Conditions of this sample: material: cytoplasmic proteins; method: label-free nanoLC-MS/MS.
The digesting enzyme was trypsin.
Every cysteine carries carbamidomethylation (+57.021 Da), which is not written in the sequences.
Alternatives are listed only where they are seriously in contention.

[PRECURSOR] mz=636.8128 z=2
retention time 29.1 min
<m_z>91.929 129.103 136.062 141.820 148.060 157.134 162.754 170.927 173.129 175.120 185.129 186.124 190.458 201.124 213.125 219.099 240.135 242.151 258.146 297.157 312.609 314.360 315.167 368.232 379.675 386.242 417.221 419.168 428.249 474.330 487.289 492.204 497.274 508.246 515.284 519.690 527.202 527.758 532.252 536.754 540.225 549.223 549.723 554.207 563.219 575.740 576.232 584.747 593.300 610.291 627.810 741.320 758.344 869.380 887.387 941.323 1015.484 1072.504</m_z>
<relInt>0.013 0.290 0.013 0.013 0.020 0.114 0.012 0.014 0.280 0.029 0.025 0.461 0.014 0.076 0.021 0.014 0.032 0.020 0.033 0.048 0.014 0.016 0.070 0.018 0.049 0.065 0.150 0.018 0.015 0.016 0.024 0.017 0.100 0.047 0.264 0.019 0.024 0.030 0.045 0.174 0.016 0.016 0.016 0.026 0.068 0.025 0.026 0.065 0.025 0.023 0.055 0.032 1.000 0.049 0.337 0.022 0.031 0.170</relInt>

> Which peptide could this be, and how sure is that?
SLGKEPEDQNR (confidence 99%)

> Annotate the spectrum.
173.129 [a2]; 175.120 [y1]; 186.124 [GK internal]; 201.124 [b2]; 240.135 [b3-H2O]; 258.146 [b3]; 297.157 [GKE-H2O internal]; 315.167 [GKE internal]; 368.232 [b4-H2O]; 379.675 [y6 2+]; 386.242 [b4]; 417.221 [y3]; 428.249 [LGKE internal]; 487.289 [a5]; 497.274 [b5-H2O]; 508.246 [y8 2+]; 515.284 [b5]; 527.758 [y9-H2O 2+]; 532.252 [y4]; 536.754 [y9 2+]; 593.300 [y10 2+]; 627.810 [prec-H2O 2+]; 741.320 [y6-NH3]; 758.344 [y6]; 869.380 [y7-H2O]; 887.387 [y7]; 1015.484 [y8]; 1072.504 [y9]

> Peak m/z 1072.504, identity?
The peak at m/z 1072.504 is y9: the last 9 residues (GKEPEDQNR), charge 1+.

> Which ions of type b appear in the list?
b2, b3, b4 and b5.

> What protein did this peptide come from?
Formate acetyltransferase (pflB, Q99WZ7), residues 668 to 678.